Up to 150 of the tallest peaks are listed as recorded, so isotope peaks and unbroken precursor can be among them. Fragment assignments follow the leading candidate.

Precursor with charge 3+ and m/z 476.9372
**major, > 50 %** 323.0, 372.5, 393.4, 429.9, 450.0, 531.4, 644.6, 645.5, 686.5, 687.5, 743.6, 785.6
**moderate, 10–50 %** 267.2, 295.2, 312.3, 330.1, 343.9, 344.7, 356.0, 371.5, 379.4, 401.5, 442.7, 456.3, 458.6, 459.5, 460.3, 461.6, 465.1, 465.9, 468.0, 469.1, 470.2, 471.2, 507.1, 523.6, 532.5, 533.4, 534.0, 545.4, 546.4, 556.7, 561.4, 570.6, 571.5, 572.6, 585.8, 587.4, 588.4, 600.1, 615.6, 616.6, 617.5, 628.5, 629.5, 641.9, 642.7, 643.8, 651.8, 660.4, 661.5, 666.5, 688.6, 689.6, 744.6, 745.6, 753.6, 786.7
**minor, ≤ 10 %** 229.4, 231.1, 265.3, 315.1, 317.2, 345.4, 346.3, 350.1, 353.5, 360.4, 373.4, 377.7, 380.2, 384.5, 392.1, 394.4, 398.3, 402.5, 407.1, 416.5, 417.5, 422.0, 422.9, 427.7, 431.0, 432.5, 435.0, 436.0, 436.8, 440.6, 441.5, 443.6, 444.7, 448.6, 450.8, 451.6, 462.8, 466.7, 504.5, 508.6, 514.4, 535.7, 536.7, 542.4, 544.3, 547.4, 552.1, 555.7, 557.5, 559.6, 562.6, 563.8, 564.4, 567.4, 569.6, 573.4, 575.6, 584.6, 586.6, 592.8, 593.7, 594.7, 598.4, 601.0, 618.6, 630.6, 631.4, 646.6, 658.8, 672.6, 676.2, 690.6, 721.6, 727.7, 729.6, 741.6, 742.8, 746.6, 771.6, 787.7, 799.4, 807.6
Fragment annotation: 416.5 (y4); 531.4 (y5 +D); 644.6 (y6 +L); 323.0 (y6^2+); 743.6 (y7 +V); 372.5 (y7^2+); 422.0 (y8^2+ +V); 600.1 (y11^2+ +DKL); 231.1 (b2 +DD); 587.4 (b5 +DKL); 686.5 (b6 +V); 343.9 (b6^2+); 785.6 (b7 +V); 393.4 (b7^2+); 450.0 (b8^2+ +L); 456.3 (b4-H2O); 532.5 (y5 13C); 744.6 (y7 13C); 786.7 (b7 13C)
What it could be: {"DDDKLVVLDVGLK": "almost certain, 99%"}
Formula: C63H109N15O22 | Monoisotopic mass: 1427.7872 Da | Error: +1.8 ppm | Protein's organism: Selaginella moellendorffii | Precursor neutral mass: 1427.790 Da

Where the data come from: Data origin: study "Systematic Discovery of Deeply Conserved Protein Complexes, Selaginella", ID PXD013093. Sample organism: Selaginella moellendorffii. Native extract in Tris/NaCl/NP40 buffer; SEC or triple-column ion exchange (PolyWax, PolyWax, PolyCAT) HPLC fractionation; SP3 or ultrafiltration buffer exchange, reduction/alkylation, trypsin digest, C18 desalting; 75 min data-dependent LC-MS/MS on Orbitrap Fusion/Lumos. The sample: run type: fraction series; material: green tissue; extract: native protein extract, size exclusion chromatography; fraction: SEC fraction 26. Enzyme: trypsin. MS/MS acquired on Orbitrap Fusion Lumos. Expect fragment mass errors of up to 0.5 m/z.